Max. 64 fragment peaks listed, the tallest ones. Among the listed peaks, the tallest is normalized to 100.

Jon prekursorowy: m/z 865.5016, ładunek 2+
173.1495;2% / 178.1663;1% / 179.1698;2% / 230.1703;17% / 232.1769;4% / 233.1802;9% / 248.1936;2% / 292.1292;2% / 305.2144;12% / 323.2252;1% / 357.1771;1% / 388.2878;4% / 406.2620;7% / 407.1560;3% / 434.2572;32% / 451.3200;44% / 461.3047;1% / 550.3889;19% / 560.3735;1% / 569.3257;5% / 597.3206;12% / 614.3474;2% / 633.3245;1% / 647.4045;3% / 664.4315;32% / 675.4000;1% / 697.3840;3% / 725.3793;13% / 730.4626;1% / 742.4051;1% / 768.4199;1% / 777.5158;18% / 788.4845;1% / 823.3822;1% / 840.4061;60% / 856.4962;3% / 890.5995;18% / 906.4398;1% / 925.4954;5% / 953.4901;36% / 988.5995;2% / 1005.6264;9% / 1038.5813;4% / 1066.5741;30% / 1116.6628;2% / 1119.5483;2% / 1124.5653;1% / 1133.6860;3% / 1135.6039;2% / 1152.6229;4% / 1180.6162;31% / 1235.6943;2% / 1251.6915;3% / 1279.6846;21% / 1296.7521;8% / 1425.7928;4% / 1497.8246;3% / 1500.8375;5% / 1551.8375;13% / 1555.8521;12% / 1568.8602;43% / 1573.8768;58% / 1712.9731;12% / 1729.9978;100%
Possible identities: {"(tmtpro)-EYQDLLNVK(tmtpro)": "99%"}
PTMs: a TMTpro tag on the N-terminus and a TMTpro tag on K9 | Precursor error: -1.2 ppm | Bond coverage: 8 of 8
Fragment assignments: 292.13 [internal YQ]; 305.21 [cleaved tag]; 357.18 [internal QDL]; 406.26 [a1]; 407.16 [internal YQD]; 434.26 [b1]; 451.32 [y1]; 550.39 [y2]; 569.33 [a2]; 597.32 [b2]; 647.40 [y3-NH3]; 664.43 [y3]; 697.38 [a3]; 725.38 [b3]; 777.52 [y4]; 823.38 [b4-NH3]; 840.41 [b4]; 856.50 [precursor-H2O(2+)]; 890.60 [y5]; 925.50 [a5]; 953.49 [b5]; 988.60 [y6-NH3]; 1005.63 [y6]; 1038.58 [a6]; 1066.57 [b6]; 1116.66 [y7-NH3]; 1133.69 [y7]; 1152.62 [a7]; 1180.62 [b7]; 1251.69 [a8]; 1279.68 [b8]; 1296.75 [y8]; 1730.00 [precursor]

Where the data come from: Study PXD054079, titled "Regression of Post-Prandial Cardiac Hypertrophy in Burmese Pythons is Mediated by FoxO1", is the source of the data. The sample was sourced from Python bivittatus. The sample: material: heart ventricle tissue; mixed: pooled feeding timepoints (TMT multiplex). The peptides come from proteins digested with trypsin. The mass spectrometer used for acquisition was Q Exactive HF-X. Peaks come from MaxQuant's processed lists, in which most multiply charged fragments are given as 1+.